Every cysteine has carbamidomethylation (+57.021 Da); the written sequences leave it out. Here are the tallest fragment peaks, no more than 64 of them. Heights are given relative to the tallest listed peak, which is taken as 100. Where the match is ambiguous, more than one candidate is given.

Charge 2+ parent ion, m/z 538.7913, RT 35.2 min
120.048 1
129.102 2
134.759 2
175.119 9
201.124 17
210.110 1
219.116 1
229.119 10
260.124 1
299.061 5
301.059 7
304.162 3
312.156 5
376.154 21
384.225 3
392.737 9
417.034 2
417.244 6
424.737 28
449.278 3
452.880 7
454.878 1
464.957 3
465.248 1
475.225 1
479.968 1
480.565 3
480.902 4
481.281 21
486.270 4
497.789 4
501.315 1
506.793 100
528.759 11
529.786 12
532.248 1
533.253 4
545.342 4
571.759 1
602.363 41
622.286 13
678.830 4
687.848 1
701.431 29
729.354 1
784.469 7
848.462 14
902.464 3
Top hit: DLM(+15.99)VGKLER, confident, 99%
Modifications: oxidation on M3
Chemical formula: C45H81N13O15S
Share of listed intensity explained: 79%
Measured neutral mass: 1075.568 Da
Stretches of unproven order: none
What each peak is:
120.048 1 unknown
129.102 2 unknown
134.759 2 unknown
175.119 9 y1
201.124 17 a2
210.110 1 unknown
219.116 1 unknown
229.119 10 b2
260.124 1 unknown
299.061 5 unknown
301.059 7 unknown
304.162 3 y2
312.156 5 b3-CH4SO
376.154 21 b3
384.225 3 unknown
392.737 9 y7-CH4SO++
417.034 2 unknown
417.244 6 y3
424.737 28 y7++
449.278 3 y8-CH4SO++
452.880 7 unknown
454.878 1 unknown
464.957 3 unknown
465.248 1 unknown
475.225 1 b4
479.968 1 unknown
480.565 3 unknown
480.902 4 unknown
481.281 21 y8++
486.270 4 unknown
497.789 4 unknown
501.315 1 unknown
506.793 100 precursor-CH4SO++
528.759 11 unknown
529.786 12 precursor-H2O++
532.248 1 b5
533.253 4 unknown
545.342 4 y4
571.759 1 unknown
602.363 41 y5
622.286 13 unknown
678.830 4 unknown
687.848 1 unknown
701.431 29 y6
729.354 1 unknown
784.469 7 y7-CH4SO
848.462 14 y7
902.464 3 b8

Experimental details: Biological source: Homo sapiens. Protein digestion was performed with trypsin. The fragments were produced by HCD.